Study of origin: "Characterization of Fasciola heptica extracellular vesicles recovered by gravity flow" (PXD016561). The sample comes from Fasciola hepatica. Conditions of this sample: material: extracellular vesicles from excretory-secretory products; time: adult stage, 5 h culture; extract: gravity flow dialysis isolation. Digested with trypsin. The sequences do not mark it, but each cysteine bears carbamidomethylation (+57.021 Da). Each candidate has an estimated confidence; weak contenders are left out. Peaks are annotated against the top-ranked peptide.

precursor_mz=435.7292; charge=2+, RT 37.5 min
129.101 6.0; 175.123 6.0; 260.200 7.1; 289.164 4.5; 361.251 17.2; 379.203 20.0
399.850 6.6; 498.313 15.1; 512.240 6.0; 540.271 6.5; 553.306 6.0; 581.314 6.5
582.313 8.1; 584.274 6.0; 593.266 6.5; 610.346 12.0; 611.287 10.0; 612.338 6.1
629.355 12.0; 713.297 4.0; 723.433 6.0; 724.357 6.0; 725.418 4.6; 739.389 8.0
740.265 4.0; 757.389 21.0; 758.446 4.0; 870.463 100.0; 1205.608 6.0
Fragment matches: y2 +IK at 260.200, y3 +T at 361.251, y4 +H at 498.313, y5 +M at 629.355, b7 at 724.357, b6-H2O at 593.266, p at 870.463
Putative IDs:
1. [+42.0106]-AGAMHTIK, high
Modifications: acetylation on the N-terminus; Formula: C37H63N11O11S; Theoretical neutral mass: 869.4429 Da; Precursor error: +1.1 ppm; Explained intensity: 49%; Bond coverage: 5 of 7; Protein: Cell division control protein 42 (D915_004684, A0A4E0S1H8); Position in protein: 2-9; Protein's organism: Fasciola hepatica; Order not shown by the fragments: A1-A3